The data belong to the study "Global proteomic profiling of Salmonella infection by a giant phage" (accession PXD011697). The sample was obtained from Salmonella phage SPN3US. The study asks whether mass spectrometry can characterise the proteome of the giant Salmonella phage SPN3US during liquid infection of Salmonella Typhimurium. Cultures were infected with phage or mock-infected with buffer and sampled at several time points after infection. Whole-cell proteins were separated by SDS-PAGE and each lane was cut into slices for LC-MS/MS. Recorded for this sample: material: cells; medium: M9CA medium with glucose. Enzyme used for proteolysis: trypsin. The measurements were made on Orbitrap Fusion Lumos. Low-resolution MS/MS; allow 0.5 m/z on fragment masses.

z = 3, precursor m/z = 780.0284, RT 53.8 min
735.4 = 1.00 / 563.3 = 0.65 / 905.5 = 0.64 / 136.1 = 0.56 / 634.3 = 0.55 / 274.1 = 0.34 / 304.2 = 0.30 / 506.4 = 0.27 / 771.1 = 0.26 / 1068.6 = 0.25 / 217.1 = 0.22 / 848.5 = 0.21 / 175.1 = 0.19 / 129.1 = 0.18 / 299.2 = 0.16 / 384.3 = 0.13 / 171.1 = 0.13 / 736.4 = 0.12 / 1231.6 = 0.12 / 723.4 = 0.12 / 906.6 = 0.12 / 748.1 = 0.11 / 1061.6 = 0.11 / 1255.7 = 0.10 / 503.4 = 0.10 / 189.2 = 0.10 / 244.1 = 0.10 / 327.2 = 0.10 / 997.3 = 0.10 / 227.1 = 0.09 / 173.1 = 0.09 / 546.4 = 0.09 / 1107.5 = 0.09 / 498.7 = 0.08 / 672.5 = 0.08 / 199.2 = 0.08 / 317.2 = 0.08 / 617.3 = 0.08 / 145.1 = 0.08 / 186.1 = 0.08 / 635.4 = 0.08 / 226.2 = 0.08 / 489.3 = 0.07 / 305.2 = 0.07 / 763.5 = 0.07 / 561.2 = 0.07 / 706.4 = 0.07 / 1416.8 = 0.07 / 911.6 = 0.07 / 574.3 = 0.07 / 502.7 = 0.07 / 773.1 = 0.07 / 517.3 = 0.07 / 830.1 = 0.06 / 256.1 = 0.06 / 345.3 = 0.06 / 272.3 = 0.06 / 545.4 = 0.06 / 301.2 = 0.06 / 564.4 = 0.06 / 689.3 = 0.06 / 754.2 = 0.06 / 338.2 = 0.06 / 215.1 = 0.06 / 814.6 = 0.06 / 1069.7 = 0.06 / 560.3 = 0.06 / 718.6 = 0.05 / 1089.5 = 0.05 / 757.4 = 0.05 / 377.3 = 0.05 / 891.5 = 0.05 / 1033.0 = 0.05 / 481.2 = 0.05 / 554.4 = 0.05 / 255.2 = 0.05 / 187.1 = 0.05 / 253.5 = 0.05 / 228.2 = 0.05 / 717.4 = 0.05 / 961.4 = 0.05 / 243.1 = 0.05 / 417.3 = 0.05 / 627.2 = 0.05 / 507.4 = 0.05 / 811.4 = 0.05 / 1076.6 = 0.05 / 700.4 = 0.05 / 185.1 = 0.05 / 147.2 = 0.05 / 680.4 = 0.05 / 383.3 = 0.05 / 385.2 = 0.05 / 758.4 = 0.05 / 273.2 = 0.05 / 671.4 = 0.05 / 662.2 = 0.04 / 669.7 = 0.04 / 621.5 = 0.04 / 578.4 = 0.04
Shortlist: {"TN[+0.9840]GAGDYNKGQYYGITAGPAYR": "98%"}
Molecular formula: C103H148N28O35
Calculated monoisotopic mass: 2337.0662 Da
Precursor mass error: -1.2 ppm
Peak annotations: y1 175.1 | y2 338.2 | y4 506.4 | y5 563.3 | y6 634.3 | y7 735.4 | y8 848.5 | y9 905.5 | y10 1068.6 | y11 1231.6 | y13 1416.8 | y14++ 773.1 | y15++ 830.1 | y16++ 911.6 | y19++ 1033.0 | y20++ 1061.6 | b2 217.1 | b3 274.1 | b4++ 173.1 | b6 517.3 | b11 1107.5 | b11++ 554.4 | y6-NH3 617.3 | b3-H2O 256.1 | b4-H2O 327.2 | b5-H2O 384.3 | b10-H2O 961.4 | b11-H2O 1089.5 | imm(Y) 136.1 | y4 M+1 507.4 | y5 M+1 564.4 | y6 M+1 635.4 | y7 M+1 736.4 | y9 M+1 906.6 | y10 M+1 1069.7